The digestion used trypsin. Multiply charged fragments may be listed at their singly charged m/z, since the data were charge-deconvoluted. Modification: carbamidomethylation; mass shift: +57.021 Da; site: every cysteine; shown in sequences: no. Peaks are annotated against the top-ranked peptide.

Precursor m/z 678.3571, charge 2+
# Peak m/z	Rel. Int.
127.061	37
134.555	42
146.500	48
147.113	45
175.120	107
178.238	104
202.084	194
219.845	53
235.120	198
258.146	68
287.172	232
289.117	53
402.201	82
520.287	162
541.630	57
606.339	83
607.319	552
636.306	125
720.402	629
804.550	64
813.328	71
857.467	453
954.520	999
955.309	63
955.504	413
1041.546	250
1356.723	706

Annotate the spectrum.
y1 +R (175.120); y4 +PFT (520.287); y5 +S (607.319); y6 +I (720.402); y7 +H (857.467); y8 +P (954.520); y9 +S (1041.546); y11^2+ +GI (606.339); b3 +SGG (202.084); b5 +IS (402.201); b7 +PH (636.306); int PH (235.120); int GIS (258.146)

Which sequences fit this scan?
SGGISPHISPFTR
ID confidence: high, 99%

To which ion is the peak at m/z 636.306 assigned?
The ion b7 gives the peak at m/z 636.306; it corresponds to the first 7 residues (SGGISPH), charge 1+.